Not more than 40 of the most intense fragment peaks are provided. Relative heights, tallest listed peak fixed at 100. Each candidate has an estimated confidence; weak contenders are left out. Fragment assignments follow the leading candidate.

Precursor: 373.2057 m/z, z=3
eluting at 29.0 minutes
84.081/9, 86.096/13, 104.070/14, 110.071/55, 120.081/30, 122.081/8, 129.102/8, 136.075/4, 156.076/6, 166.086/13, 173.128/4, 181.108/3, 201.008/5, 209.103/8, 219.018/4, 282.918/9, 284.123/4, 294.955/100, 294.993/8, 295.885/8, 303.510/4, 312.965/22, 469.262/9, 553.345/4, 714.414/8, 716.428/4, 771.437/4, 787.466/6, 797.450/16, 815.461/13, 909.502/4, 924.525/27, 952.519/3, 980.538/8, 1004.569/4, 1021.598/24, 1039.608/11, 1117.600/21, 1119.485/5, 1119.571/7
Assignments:
166.086	y1 +F
909.502	y7
980.538	y8 +A
209.103	b2 +HA
714.414	b6
815.461	b7 +T
952.519	b8 +H
797.450	b7-18
181.108	a2
787.466	a7
924.525	a8
1117.600	parent
86.096	imm L/I
110.071	imm H
120.081	imm F
Possible identities:
#1 HAHRVLTHF [firm, 99%]
Calculated mass: 1116.5941 Da | Explained intensity: 44% | Protein match: Xaa-Arg dipeptidase (PM20D2, Q8IYS1) | Taxon: Homo sapiens | Precursor neutral mass: 1116.595 Da

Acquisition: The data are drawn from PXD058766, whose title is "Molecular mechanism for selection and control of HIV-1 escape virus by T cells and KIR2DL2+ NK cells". The study's record names Homo sapiens and Human immunodeficiency virus 1. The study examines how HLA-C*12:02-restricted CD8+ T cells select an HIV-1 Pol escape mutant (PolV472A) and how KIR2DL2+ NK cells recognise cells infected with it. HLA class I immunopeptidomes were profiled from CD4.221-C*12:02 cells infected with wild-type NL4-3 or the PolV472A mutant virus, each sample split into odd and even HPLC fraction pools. Conditions of this sample: strain: CD4.221-C*12:02; material: B lymphoblastoid cells; treatment: HIV-1 NL4-3 infection; genotype: virus wild type; time: 3 days post infection; extract: HLA class I peptides (W6/32 immunoprecipitation); fraction: even fraction pool. No enzymatic digestion preceded the measurement of these peptides. Data acquired on Q Exactive HF.